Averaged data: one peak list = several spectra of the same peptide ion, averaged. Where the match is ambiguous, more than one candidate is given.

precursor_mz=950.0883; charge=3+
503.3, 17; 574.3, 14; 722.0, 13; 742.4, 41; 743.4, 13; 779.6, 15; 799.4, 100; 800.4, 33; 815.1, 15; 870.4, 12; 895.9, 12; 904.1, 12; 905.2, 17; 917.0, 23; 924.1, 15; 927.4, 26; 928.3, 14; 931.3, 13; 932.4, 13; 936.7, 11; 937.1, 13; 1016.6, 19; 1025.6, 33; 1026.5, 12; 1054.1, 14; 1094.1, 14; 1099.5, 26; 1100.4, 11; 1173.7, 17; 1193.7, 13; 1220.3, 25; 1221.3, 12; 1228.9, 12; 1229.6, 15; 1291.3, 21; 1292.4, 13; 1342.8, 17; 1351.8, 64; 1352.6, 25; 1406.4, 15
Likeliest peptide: YEVAAQNEADEADGSAQGDGAGPAAEQVK, probability 0.99
Mods: none
Intensity explained: 79%
Protein: Y+L amino acid transporter 1 (Slc7a7, Q9R0S5)
Fragment matches:
503.3, 17 <y4>; 574.3, 14 <y5>; 722.0, 13 <y16++>; 742.4, 41 <y7>; 743.4, 13 <y7 M+1>; 779.6, 15 <y17++>; 799.4, 100 <y8>; 800.4, 33 <y8 M+1>; 815.1, 15 <y18++>; 870.4, 12 <y9>; 895.9, 12 <unassigned>; 904.1, 12 <b18++>; 905.2, 17 <b8>; 917.0, 23 <unassigned>; 924.1, 15 <unassigned>; 927.4, 26 <y10>; 928.3, 14 <y10 M+1>; 931.3, 13 <unassigned>; 932.4, 13 <unassigned>; 936.7, 11 <unassigned>; 937.1, 13 <y20++>; 1016.6, 19 <b21-H2O++>; 1025.6, 33 <b21++>; 1026.5, 12 <unassigned>; 1054.1, 14 <b22++>; 1094.1, 14 <y23++>; 1099.5, 26 <y12>; 1100.4, 11 <y12 M+1>; 1173.7, 17 <b25++>; 1193.7, 13 <y25++>; 1220.3, 25 <unassigned>; 1221.3, 12 <unassigned>; 1228.9, 12 <y26++ or b26-H2O++>; 1229.6, 15 <unassigned>; 1291.3, 21 <b12>; 1292.4, 13 <b12 M+1>; 1342.8, 17 <b28-H2O++ or y28++>; 1351.8, 64 <b28++>; 1352.6, 25 <unassigned>; 1406.4, 15 <b13>

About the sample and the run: Organism: Rattus norvegicus. Peptide fragmentation: CID. Fragments were measured at unit resolution, so match them within 0.5 m/z.